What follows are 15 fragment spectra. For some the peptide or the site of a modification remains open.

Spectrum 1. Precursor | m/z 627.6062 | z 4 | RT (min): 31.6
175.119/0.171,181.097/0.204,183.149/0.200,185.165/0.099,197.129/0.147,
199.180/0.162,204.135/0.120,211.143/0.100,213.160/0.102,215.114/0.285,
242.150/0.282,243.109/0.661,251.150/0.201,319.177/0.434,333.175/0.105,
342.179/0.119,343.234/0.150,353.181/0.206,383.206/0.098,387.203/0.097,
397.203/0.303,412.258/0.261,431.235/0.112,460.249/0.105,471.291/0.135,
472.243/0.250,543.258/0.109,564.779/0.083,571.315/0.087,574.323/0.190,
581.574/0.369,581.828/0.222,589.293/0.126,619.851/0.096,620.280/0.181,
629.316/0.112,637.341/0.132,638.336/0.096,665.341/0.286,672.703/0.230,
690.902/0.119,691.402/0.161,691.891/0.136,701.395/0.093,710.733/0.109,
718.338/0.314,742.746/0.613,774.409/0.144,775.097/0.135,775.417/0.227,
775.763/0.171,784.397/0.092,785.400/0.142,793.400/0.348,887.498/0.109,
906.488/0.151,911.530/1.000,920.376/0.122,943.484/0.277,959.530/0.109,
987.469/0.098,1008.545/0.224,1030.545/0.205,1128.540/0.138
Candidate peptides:
- (+57.02)-ALPPLPRPPTPKLEPKEESPTR [0.20]
- ALPPLPRPPTPK(+57.02)LEPKEESPTR [0.10]
- ALPPLPRPPTPKLE(+57.02)PKEESPTR [0.05]
Localization is not certain.
Fragment matches (best match):
| m/z | ion |
|---|---|
| 175.119 | y1 |
| 242.150 | b2 |
| 460.249 | y4 |
| 472.243 | y8^2 |
| 589.293 | y5 |
| 718.338 | y6 |
| 943.484 | y8 |

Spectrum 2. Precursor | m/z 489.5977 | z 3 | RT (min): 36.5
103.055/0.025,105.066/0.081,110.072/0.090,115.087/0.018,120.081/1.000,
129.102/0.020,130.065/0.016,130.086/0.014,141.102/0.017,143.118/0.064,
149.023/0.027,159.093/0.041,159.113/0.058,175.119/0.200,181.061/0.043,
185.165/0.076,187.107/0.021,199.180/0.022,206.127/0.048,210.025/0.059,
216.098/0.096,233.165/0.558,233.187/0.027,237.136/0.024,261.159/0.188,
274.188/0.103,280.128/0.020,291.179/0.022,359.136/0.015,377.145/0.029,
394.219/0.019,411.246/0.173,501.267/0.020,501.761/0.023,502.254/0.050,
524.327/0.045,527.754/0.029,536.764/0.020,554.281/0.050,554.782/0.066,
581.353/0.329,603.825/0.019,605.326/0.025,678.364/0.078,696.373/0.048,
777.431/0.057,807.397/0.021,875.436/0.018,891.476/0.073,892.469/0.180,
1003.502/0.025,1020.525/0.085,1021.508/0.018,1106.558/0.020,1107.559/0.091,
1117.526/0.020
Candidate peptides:
- FLVSQN(-17.03)VDGLHVR [0.75]
Fragment matches:
| m/z | ion |
|---|---|
| 110.072 | H immonium |
| 120.081 | F immonium |
| 159.113 | int VS-CO |
| 175.119 | y1 |
| 187.107 | int VS |
| 206.127 | y3^2 |
| 216.098 | int SQ |
| 233.165 | a2 |
| 237.136 | int HV |
| 261.159 | b2 |
| 274.188 | y2 |
| 291.179 | y5^2 |
| 394.219 | y3-NH3 |
| 411.246 | y3 |
| 501.761 | y9-H2O^2 |
| 502.254 | y9-NH3^2 |
| 524.327 | y4 |
| 554.281 | y10^2 |
| 554.782 | y10^2 13C |
| 581.353 | y5 |
| 678.364 | y6-H2O |
| 696.373 | y6 |
| 777.431 | y7-H2O |
| 875.436 | y8-NH3 |
| 892.469 | y8 |
| 1003.502 | y9-NH3 |
| 1020.525 | y9 |
| 1107.559 | y10 |

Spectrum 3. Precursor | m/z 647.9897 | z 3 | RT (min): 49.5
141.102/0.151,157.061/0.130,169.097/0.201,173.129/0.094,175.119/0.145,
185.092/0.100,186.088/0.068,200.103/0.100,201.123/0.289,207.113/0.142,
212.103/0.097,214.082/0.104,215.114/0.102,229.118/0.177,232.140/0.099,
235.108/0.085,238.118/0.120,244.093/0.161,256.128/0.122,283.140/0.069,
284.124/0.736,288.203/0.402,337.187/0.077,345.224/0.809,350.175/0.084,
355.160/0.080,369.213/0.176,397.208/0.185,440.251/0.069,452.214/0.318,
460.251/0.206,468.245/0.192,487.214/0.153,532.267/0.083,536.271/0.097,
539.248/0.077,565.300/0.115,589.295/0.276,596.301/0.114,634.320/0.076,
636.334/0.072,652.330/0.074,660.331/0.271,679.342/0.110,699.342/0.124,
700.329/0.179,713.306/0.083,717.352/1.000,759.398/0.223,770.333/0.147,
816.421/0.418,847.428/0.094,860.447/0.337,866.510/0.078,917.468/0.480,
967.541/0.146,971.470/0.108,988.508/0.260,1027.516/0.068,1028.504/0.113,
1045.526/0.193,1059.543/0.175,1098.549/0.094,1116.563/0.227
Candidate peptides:
- SSSPAPADIAQTVQED(+57.02)LR [0.65]
Fragment matches:
| m/z | ion |
|---|---|
| 157.061 | b2-H2O |
| 175.119 | y1 |
| 238.118 | int SPA-H2O |
| 244.093 | b3-H2O |
| 256.128 | int SPA |
| 284.124 | int PAD |
| 288.203 | y2 |
| 337.187 | int PAPA |
| 350.175 | y5-H2O^2 |
| 355.160 | int APAD |
| 397.208 | int PADI |
| 452.214 | int PAPAD |
| 460.251 | y3 |
| 468.245 | int PADIA |
| 565.300 | int PAPADI |
| 589.295 | y4 |
| 596.301 | int PADIAQ |
| 699.342 | y5-H2O |
| 700.329 | y5-NH3 |
| 713.306 | b8 |
| 717.352 | y5 |
| 816.421 | y6 |
| 917.468 | y7 |
| 1027.516 | y8-H2O |
| 1028.504 | y8-NH3 |
| 1045.526 | y8 |
| 1098.549 | y9-H2O |
| 1116.563 | y9 |

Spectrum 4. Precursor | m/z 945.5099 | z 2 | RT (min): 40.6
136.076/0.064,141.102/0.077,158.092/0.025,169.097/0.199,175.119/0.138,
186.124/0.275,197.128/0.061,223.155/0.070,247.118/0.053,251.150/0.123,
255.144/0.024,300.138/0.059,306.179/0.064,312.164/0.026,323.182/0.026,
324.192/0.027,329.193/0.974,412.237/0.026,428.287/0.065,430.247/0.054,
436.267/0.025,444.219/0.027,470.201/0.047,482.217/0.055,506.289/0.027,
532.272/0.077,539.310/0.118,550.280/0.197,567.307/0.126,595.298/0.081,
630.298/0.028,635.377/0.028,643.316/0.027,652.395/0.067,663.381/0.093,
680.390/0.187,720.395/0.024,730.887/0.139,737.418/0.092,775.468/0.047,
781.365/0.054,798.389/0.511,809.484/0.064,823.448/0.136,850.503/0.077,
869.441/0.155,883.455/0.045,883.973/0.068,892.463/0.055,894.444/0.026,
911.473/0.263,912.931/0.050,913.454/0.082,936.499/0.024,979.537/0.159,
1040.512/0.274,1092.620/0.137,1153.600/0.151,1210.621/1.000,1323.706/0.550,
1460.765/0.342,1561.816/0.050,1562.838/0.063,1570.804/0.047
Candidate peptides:
- LMK(+57.02)HLGLEIPAWDGPR [0.60]
- (+57.02)-LMKHLGLEIPAWDGPR [0.15]
Localization is not certain.
Fragment matches (best match):
| m/z | ion |
|---|---|
| 141.102 | int PA-CO |
| 158.092 | y1-NH3 |
| 169.097 | int PA |
| 175.119 | y1 |
| 223.155 | int HL-CO |
| 251.150 | int HL |
| 255.144 | y2-NH3 |
| 312.164 | y3-NH3 |
| 323.182 | int K(+57.02)H |
| 329.193 | y3 |
| 412.237 | b3-H2O |
| 430.247 | b3 |
| 436.267 | int K(+57.02)HL |
| 444.219 | y4 |
| 470.201 | int PAWD |
| 539.310 | a4 |
| 550.280 | b4-NH3 |
| 567.307 | b4 |
| 630.298 | y5 |
| 652.395 | a5 |
| 680.390 | b5 |
| 730.887 | y13^2 |
| 737.418 | b6 |
| 781.365 | y7-NH3 |
| 798.389 | y7 |
| 823.448 | y14^2 |
| 850.503 | b7 |
| 894.444 | y8-NH3 |
| 911.473 | y8 |
| 936.499 | prec-H2O^2 |
| 979.537 | b8 |
| 1040.512 | y9 |
| 1092.620 | b9 |
| 1153.600 | y10 |
| 1210.621 | y11 |
| 1323.706 | y12 |
| 1460.765 | y13 |
| 1561.816 | b13 |

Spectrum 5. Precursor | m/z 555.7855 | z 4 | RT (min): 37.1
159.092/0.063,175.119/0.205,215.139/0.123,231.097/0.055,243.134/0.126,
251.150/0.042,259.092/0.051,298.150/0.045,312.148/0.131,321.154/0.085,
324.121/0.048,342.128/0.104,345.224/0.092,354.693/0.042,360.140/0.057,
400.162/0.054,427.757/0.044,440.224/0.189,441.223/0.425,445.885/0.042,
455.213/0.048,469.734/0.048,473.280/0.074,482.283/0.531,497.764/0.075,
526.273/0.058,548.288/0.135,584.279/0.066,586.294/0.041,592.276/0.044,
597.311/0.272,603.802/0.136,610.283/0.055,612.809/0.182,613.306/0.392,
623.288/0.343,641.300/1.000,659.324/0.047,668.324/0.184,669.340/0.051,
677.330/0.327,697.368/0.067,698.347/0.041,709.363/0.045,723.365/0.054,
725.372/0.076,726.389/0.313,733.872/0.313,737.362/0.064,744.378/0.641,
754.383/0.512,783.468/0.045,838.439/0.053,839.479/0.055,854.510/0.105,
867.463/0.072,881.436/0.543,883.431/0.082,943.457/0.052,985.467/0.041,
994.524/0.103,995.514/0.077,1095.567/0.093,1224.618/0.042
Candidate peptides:
- (+57.02)-RPENSLLEETLHFDHAVR [0.60]
- RPE(+57.02)NSLLEETLHFDHAVR [0.10]
Localization is not certain.
Fragment matches (best match):
| m/z | ion |
|---|---|
| 175.119 | y1 |
| 215.139 | int TL |
| 231.097 | int ET |
| 243.134 | int LE |
| 251.150 | int LH |
| 259.092 | int EE |
| 312.148 | b5-H2O^2 |
| 321.154 | b5^2 |
| 342.128 | int EET-H2O |
| 345.224 | y3 |
| 360.140 | int EET |
| 400.162 | int HFD |
| 440.224 | b3 |
| 441.223 | y7^2 |
| 482.283 | y4 |
| 497.764 | y8^2 |
| 548.288 | y9^2 |
| 597.311 | y5 |
| 603.802 | y10-H2O^2 |
| 612.809 | y10^2 |
| 613.306 | a5 |
| 623.288 | b5-H2O |
| 641.300 | b5 |
| 668.324 | y11-H2O^2 |
| 677.330 | y11^2 |
| 726.389 | a6 |
| 733.872 | y12^2 |
| 737.362 | b6-NH3 |
| 744.378 | y6 |
| 754.383 | b6 |
| 867.463 | b7 |
| 881.436 | y7 |
| 994.524 | y8 |
| 1095.567 | y9 |
| 1224.618 | y10 |

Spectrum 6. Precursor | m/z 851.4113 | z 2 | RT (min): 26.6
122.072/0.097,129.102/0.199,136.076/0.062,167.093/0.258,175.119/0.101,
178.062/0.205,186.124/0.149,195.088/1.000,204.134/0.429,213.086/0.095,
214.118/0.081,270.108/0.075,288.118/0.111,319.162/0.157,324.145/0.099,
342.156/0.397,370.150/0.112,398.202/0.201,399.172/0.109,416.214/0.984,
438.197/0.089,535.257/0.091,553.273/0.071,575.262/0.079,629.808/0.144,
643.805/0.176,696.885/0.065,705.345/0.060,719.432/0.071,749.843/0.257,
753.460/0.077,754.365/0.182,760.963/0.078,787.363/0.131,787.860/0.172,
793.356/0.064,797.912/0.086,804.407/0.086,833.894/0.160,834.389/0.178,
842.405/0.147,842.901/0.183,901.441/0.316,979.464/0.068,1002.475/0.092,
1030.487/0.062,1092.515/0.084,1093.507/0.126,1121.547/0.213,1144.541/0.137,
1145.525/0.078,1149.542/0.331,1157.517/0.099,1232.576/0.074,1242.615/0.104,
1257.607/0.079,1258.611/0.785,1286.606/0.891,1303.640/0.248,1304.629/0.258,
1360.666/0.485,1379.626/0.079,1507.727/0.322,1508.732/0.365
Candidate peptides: no reliable match

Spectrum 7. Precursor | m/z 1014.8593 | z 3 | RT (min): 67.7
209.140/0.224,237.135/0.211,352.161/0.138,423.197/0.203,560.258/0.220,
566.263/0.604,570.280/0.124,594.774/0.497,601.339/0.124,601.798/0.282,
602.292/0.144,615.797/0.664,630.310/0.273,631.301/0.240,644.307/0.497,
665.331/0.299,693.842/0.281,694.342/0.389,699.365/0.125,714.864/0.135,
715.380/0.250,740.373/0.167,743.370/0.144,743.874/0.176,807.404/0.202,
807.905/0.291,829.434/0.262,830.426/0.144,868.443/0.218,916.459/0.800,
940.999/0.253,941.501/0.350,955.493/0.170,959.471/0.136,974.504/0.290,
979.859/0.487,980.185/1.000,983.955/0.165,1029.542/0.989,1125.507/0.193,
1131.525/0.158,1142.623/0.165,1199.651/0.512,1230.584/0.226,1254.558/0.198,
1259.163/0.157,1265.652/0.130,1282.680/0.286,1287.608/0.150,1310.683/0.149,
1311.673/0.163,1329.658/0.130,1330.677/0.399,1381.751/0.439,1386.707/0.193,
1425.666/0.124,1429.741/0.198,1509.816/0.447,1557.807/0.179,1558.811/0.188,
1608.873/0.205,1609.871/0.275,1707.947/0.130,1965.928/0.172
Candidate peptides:
- HVDAHATLND(+57.02)GVVVQVMGLLSNNNQALR [0.70]
Fragment matches:
| m/z | ion |
|---|---|
| 209.140 | a2 |
| 237.135 | b2 |
| 352.161 | b3 |
| 423.197 | b4 |
| 560.258 | b5 |
| 566.263 | b10^2 |
| 594.774 | b11^2 |
| 601.339 | y5 |
| 631.301 | b6 |
| 644.307 | b12^2 |
| 693.842 | b13^2 |
| 694.342 | b13^2 13C |
| 715.380 | y6 |
| 743.370 | b14^2 |
| 743.874 | b14^2 13C |
| 807.404 | b15^2 |
| 807.905 | b15^2 13C |
| 829.434 | y7 |
| 916.459 | y8 |
| 959.471 | b9 |
| 1029.542 | y9 |
| 1131.525 | b10 |
| 1142.623 | y10 |
| 1199.651 | y11 |
| 1287.608 | b12 |
| 1310.683 | y24^2 |
| 1330.677 | y12 |
| 1429.741 | y13 |
| 1557.807 | y14 |
| 1558.811 | y14 13C |

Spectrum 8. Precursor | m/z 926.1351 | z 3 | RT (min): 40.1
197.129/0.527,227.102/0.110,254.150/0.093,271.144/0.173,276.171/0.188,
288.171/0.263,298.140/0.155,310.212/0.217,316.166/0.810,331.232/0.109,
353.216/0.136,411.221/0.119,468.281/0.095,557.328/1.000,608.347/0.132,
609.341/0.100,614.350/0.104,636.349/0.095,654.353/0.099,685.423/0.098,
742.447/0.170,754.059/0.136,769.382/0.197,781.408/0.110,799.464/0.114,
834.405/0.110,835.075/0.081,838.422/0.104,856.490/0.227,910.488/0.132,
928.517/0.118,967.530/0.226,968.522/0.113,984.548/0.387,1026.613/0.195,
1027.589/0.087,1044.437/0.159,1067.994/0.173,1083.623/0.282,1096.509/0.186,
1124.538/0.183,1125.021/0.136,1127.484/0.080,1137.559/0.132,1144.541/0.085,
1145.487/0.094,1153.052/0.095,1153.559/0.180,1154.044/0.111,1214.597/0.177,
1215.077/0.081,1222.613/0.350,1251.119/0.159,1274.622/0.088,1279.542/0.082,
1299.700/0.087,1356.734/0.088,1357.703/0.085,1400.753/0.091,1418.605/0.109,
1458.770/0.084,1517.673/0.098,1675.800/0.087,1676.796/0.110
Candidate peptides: not identified

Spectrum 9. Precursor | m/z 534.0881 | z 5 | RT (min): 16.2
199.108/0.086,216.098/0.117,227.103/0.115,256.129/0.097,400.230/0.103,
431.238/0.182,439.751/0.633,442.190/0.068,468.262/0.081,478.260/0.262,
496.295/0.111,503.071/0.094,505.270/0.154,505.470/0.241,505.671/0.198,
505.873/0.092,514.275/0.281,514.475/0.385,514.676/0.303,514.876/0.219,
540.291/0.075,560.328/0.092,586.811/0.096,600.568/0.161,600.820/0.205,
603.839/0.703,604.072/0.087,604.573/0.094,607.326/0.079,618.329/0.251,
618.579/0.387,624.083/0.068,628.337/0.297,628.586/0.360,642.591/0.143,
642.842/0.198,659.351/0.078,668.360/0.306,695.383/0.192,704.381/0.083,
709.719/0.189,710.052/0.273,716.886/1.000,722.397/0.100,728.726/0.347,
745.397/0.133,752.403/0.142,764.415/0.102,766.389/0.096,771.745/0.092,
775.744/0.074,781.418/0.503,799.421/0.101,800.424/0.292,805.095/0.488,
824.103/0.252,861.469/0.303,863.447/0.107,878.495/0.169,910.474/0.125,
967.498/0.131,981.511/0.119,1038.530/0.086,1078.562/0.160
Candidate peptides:
- (+57.02)-VPASQPRPESKPESQIPPQRPQR [0.60]
- VPASQPRPESK(+57.02)PESQIPPQRPQR [0.10]
Localization is not certain.
Fragment matches (best match):
| m/z | ion |
|---|---|
| 199.108 | int PE-CO |
| 216.098 | int SQ |
| 227.103 | int PE |
| 256.129 | int PAS |
| 400.230 | y3 |
| 431.238 | y7-NH3^2 |
| 439.751 | y7^2 |
| 478.260 | y12^3 |
| 496.295 | y8^2 |
| 560.328 | y9^2 |
| 603.839 | y10^2 |
| 659.351 | y11-H2O^2 |
| 668.360 | y11^2 |
| 695.383 | int PRPESK |
| 704.381 | int PPQRPQ |
| 709.719 | y18^3 |
| 710.052 | y18^3 13C |
| 716.886 | y12^2 |
| 752.403 | y19^3 |
| 764.415 | y6-NH3 |
| 781.418 | y20^3 |
| 805.095 | y21^3 |
| 861.469 | y7-NH3 |
| 878.495 | y7 |

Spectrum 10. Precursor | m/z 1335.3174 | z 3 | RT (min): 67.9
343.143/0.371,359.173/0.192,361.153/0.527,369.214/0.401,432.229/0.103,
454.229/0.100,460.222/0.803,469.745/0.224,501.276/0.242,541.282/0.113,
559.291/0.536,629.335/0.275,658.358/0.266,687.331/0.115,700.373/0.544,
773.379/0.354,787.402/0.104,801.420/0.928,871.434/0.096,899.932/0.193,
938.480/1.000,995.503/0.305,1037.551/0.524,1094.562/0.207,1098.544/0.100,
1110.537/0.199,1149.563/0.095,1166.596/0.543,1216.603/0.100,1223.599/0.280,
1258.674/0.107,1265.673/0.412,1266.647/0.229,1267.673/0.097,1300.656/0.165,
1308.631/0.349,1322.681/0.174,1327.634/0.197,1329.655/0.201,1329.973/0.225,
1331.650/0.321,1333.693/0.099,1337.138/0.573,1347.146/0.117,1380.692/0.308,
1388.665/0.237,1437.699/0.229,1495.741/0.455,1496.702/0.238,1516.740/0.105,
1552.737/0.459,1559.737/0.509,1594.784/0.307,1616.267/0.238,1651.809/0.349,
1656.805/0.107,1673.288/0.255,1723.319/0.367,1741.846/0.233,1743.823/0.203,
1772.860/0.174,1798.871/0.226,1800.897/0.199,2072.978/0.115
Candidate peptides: no confident match

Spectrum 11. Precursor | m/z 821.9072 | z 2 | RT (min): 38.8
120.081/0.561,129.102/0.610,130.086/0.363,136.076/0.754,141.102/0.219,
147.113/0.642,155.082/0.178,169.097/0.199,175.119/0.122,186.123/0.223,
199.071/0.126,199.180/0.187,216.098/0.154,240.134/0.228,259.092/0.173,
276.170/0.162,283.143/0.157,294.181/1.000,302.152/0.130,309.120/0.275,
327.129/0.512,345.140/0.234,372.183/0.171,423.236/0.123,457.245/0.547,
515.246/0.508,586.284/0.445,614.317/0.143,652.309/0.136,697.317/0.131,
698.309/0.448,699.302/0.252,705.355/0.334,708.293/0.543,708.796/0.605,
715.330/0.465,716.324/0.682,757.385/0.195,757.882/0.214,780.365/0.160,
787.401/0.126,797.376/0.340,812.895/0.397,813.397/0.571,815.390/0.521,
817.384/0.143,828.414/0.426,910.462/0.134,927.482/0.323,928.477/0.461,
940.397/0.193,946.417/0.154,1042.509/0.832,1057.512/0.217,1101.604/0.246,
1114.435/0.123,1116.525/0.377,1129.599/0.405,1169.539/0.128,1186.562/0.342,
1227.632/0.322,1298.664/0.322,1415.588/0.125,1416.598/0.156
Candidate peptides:
- ESQAK(+57.02)DVIEEYFK [0.75]
Fragment matches:
| m/z | ion |
|---|---|
| 120.081 | F immonium |
| 129.102 | y1-H2O |
| 130.086 | y1-NH3 |
| 136.076 | Y immonium |
| 147.113 | y1 |
| 199.071 | b2-H2O |
| 216.098 | int SQ |
| 259.092 | int EE |
| 276.170 | y2-H2O |
| 294.181 | y2 |
| 327.129 | b3-H2O |
| 345.140 | b3 |
| 457.245 | y3 |
| 586.284 | y4 |
| 614.317 | y9^2 |
| 697.317 | y5-H2O |
| 698.309 | b6-H2O |
| 705.355 | y11-NH3^2 |
| 715.330 | y5 |
| 716.324 | b6 |
| 757.385 | y12^2 |
| 757.882 | y12^2 13C |
| 797.376 | b7-H2O |
| 812.895 | prec-H2O^2 |
| 813.397 | prec-H2O^2 13C |
| 815.390 | b7 |
| 828.414 | y6 |
| 910.462 | b8-H2O |
| 927.482 | y7 |
| 928.477 | b8 |
| 1042.509 | y8 |
| 1057.512 | b9 |
| 1169.539 | b10-NH3 |
| 1186.562 | b10 |
| 1227.632 | y9 |
| 1298.664 | y10 |

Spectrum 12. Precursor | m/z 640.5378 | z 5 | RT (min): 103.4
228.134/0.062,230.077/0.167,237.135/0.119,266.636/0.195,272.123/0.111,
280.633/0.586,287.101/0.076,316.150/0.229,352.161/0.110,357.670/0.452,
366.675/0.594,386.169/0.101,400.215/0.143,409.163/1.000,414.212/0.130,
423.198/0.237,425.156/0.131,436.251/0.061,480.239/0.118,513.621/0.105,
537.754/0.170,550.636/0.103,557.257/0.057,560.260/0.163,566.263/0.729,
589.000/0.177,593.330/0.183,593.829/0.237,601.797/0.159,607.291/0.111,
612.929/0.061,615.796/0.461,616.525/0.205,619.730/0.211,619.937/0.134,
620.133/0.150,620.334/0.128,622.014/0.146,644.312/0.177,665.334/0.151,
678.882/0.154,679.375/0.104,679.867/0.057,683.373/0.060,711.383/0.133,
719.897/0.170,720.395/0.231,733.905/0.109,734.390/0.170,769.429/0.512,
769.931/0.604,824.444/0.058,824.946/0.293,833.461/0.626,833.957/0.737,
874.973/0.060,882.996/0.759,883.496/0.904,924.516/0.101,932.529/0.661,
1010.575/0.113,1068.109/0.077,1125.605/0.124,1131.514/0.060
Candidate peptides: unidentified

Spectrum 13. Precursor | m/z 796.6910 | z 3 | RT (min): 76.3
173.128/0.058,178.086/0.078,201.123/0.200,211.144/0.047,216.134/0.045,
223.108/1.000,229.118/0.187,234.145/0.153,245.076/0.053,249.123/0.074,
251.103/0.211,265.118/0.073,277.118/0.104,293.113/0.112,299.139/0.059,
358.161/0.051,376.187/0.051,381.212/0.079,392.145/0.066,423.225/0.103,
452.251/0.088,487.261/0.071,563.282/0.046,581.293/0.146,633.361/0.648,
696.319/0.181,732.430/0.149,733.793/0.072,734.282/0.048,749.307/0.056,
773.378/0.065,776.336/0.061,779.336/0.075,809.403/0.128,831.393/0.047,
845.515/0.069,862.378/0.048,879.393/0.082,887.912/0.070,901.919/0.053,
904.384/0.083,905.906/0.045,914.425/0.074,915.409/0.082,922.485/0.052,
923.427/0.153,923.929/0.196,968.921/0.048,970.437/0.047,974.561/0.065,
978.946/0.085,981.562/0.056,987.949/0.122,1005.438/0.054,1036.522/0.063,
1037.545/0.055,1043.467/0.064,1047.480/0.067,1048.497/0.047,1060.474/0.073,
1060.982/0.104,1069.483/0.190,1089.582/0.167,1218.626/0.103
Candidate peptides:
- SYYEANDVTSAINIIDEAFSK + a calcium ion in place of two protons (+37.947 Da) (site open) [0.90]
Source protein: General transcription factor 3C polypeptide 3 (GTF3C3, Q9Y5Q9); Residues: 299-319
Fragment matches:
| m/z | ion |
|---|---|
| 173.128 | int VT-CO |
| 201.123 | int VT |
| 216.134 | y2-H2O |
| 223.108 | a2 |
| 229.118 | int ID |
| 234.145 | y2 |
| 245.076 | int DE |
| 251.103 | b2 |
| 265.118 | int YE-CO |
| 293.113 | int YE |
| 358.161 | int IDE |
| 381.212 | y3 |
| 452.251 | y4 |
| 563.282 | y5-H2O |
| 581.293 | y5 |
| 696.319 | y6 |
| 809.403 | y7 |
| 879.393 | y16-NH3^2 |
| 887.912 | y16^2 |
| 914.425 | y17-H2O^2 |
| 922.485 | y8 |
| 923.427 | y17^2 |
| 923.929 | y17^2 13C |
| 978.946 | y18-H2O^2 |
| 987.949 | y18^2 |
| 1036.522 | y9 |
| 1060.474 | y19-H2O^2 |
| 1060.982 | y19-H2O^2 13C |
| 1069.483 | y19^2 |

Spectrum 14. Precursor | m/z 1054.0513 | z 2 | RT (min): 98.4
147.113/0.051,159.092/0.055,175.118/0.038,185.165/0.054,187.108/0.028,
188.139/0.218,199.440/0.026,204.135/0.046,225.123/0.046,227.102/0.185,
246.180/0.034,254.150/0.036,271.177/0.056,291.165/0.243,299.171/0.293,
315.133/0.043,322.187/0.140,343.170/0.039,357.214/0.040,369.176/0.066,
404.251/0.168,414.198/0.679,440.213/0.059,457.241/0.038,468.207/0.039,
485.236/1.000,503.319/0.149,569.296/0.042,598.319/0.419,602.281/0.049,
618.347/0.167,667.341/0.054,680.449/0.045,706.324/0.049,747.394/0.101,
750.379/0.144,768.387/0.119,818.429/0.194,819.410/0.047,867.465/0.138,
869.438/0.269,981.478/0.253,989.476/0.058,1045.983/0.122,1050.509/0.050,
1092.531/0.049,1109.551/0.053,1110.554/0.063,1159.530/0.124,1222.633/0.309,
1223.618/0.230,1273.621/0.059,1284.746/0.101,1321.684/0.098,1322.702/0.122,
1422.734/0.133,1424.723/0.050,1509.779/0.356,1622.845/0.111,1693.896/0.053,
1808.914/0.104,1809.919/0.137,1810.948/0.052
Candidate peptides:
- (+57.02)-IQDALSTVLQYAEDVLSGK [0.75]
Fragment matches:
| m/z | ion |
|---|---|
| 147.113 | y1 |
| 187.108 | y2-NH3 |
| 204.135 | y2 |
| 271.177 | a2 |
| 291.165 | y3 |
| 299.171 | b2 |
| 357.214 | int VLSG |
| 404.251 | y4 |
| 414.198 | b3 |
| 457.241 | a4 |
| 468.207 | b4-NH3 |
| 485.236 | b4 |
| 503.319 | y5 |
| 598.319 | b5 |
| 618.347 | y6 |
| 667.341 | b6-H2O |
| 747.394 | y7 |
| 768.387 | b7-H2O |
| 818.429 | y8 |
| 867.465 | b8-H2O |
| 981.478 | y9 |
| 1092.531 | y10-NH3 |
| 1109.551 | y10 |
| 1110.554 | y10 13C |
| 1222.633 | y11 |
| 1321.684 | y12 |
| 1422.734 | y13 |
| 1509.779 | y14 |
| 1622.845 | y15 |
| 1693.896 | y16 |
| 1808.914 | y17 |
| 1809.919 | y17 13C |

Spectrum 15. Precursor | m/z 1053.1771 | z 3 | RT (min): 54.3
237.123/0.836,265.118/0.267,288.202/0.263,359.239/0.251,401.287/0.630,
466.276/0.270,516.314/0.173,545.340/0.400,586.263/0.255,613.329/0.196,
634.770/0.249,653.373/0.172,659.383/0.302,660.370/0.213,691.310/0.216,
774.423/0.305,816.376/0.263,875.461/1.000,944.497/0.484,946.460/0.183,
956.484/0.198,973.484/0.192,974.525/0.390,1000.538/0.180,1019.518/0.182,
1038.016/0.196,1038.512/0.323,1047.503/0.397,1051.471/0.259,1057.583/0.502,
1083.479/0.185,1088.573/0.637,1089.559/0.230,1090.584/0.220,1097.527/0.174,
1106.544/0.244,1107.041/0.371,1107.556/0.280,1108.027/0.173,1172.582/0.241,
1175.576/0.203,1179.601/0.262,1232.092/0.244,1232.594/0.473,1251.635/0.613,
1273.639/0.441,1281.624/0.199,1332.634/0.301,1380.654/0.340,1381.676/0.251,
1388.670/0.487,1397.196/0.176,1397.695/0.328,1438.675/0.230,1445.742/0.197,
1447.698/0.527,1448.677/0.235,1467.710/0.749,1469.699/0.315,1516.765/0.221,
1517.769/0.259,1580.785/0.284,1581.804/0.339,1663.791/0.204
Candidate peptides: no reliable match

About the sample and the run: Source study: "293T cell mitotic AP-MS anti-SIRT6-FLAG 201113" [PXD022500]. Organism(s): Homo sapiens. The sample: strain: HEK293T; material: cells; treatment: paclitaxel (mitotic arrest); time: mitosis; medium: DMEM with 10% fetal bovine serum; extract: anti-FLAG immunoprecipitation, in-gel digest. Digested with trypsin. Acquisition: HCD on Q Exactive HF.